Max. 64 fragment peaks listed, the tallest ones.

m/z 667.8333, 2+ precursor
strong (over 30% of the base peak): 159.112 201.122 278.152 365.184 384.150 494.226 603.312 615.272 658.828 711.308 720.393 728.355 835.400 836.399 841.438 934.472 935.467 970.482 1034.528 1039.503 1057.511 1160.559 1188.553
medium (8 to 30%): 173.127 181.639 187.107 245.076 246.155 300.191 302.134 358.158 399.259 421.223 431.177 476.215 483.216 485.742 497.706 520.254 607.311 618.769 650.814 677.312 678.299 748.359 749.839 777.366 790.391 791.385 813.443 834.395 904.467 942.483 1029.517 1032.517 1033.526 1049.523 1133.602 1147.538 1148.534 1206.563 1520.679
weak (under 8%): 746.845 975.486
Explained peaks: y2 +MK = 278.152; y3 +S = 365.184; y4 +E = 494.226; y5 +I = 607.311; y6 +L = 720.393; y9 +DVD = 1049.523; y10²⁺ +R = 603.312; b5 = 615.272; b6 +L = 728.355; b7 +I = 841.438; b7²⁺ = 421.223; b8 +E = 970.482; b8²⁺ = 485.742; b9 +S = 1057.511; b10 +M = 1188.553; y4-H2O = 476.215; b3-NH3 = 384.150; b4-NH3 = 483.216; b9-H2O = 1039.503; b9-H2O²⁺ = 520.254; a7 = 813.443; a8 = 942.483; a9 = 1029.517; a10 = 1160.559; precursor-H2O²⁺ = 658.828
Potential peptides:
* ERDVDLIESMK, confident, 99%
PTMs: none
Molecular formula: C55H95N15O21S
Calculated monoisotopic mass: 1333.6548 Da
Bonds covered: 8 of 10
Protein match: V-type proton ATPase subunit E (VMA4, P22203)
Observed mass: 1333.652 Da
Stretches of unproven order: D3-D5

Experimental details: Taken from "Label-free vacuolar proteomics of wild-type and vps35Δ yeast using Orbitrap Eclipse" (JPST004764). The specimen is from Saccharomyces cerevisiae. Sample details: strain: BY4741; material: isolated vacuoles; genotype: vps35 deletion; time: stationary phase. Proteins were cut into peptides with trypsin. MS/MS on Orbitrap Eclipse, fragmentation by HCD.